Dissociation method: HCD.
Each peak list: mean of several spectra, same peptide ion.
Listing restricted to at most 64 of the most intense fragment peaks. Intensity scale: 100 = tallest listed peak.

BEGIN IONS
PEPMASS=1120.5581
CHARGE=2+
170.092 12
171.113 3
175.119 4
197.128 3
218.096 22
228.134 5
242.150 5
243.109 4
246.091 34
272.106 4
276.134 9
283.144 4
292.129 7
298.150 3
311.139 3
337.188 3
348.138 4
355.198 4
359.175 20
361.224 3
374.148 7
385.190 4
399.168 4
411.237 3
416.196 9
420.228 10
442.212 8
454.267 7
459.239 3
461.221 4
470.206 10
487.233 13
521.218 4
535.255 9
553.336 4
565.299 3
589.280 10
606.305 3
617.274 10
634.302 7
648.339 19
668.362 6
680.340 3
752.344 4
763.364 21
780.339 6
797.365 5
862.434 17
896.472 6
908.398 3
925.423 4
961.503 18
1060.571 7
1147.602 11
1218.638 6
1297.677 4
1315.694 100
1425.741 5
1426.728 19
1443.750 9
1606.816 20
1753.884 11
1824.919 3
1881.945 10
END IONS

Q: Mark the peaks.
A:
- y3 +C(+57.02)LK, 420.23
- y4 +D, 535.26
- y5 +L, 648.34
- y6 +D, 763.36
- y7 +V, 862.43
- y8 +V, 961.50
- y9 +V, 1060.57
- y10 +S, 1147.60
- y11 +A, 1218.64
- y12 +P, 1315.69
- y13 +Q, 1443.75
- y14 +Y, 1606.82
- y15 +F, 1753.88
- y16 +A, 1824.92
- y17 +G, 1881.95
- b2 +NM, 246.09
- b3 +I, 359.18
- b4 +G, 416.20
- b5 +A, 487.23
- b6 +F, 634.30
- b7 +Y, 797.37
- b8 +Q, 925.42
- y10-18^2+, 565.30
- y12-18, 1297.68
- y13-18, 1425.74
- y13-17, 1426.73
- b4-17, 399.17
- b5-17, 470.21
- b6-17, 617.27
- b7-17, 780.34
- b8-17, 908.40
- a2, 218.10
- a5, 459.24
- a6, 606.31
- internal IG, 171.11
- internal IGA, 242.15
- internal GAF, 276.13
- internal FY-28, 283.14
- internal YQ, 292.13
- internal FY, 311.14
- internal PASV, 355.20
- internal PASVV, 454.27
- internal PASVVV, 553.34

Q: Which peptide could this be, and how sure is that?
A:
  NMIGAFYQPASVVVDLDC(+57.02)LK (high)